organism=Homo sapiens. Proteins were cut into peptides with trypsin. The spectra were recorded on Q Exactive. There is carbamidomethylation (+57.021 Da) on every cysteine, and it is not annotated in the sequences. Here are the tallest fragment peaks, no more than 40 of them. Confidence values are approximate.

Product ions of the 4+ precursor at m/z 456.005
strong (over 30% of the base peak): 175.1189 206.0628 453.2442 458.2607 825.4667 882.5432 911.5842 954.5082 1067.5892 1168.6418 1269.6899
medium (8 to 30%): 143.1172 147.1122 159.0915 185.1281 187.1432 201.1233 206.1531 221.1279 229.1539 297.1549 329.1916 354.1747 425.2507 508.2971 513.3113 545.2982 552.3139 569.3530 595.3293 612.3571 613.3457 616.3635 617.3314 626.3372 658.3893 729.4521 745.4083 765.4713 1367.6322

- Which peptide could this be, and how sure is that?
  PAQGVVTTLENVSPPRR, probability 99%

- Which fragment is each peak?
  y1: 175.1189
int. VT: 201.1233
b3: 297.1549
b4: 354.1747
a5: 425.2507
b5: 453.2442
y4-NH3: 508.2971
b6: 552.3139
y5-NH3: 595.3293
y5: 612.3571
y11-H2O^2: 626.3372
y7: 825.4667
y8: 954.5082
y9: 1067.5892
y10: 1168.6418
y11: 1269.6899

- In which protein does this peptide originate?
  Fibronectin (FN1, P02751), residues 1894 to 1910.

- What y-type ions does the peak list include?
  y1, y5, y7, y8, y9, y10 and y11.

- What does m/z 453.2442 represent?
  That's b5 at m/z 453.2442, in other words the first 5 residues (PAQGV), charge 1+.